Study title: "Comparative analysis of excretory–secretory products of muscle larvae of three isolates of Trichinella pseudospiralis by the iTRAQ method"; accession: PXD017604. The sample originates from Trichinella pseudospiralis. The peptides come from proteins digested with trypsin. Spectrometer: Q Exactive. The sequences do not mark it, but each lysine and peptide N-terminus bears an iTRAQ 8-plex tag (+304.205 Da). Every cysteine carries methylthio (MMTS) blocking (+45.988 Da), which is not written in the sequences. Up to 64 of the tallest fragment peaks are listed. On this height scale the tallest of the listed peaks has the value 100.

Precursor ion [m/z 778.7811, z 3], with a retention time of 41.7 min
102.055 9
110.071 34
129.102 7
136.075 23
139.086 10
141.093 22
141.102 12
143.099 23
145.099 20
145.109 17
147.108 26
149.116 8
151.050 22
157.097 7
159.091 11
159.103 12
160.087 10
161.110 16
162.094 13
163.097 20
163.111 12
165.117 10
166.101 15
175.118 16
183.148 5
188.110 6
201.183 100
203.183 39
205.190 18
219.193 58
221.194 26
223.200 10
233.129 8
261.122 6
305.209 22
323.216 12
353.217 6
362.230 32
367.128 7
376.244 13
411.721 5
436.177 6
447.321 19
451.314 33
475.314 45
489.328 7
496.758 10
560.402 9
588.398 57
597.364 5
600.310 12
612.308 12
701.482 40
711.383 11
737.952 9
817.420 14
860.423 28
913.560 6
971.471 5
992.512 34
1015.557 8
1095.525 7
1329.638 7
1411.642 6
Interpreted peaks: y1 +K (451.314); y2 +C (600.310); y4 +PY (860.423); y6++ +KE (711.383); y8++ +PD (817.420); b1 +G (362.230); b2 +L (475.314); b3 +L (588.398); b4 +L (701.482); b6 +PD (913.560); b8++ +KE (737.952); a2 (447.321); a3 (560.402); E immonium (102.055); Y immonium (136.075); whole tag (305.209)
Putative peptide: GLLLPDKEPYCK (confident)
Molecular formula: C85[13C]21H176N23[15N]3O27S2
Monoisotopic mass: 2333.3255 Da
Mass error: -1.7 ppm
Share of listed intensity explained: 32%
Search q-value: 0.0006
Protein: E2 ubiquitin-conjugating enzyme (Ube2l3, A0A0V1EU65)
Species: Trichinella pseudospiralis
Measured neutral mass: 2333.321 Da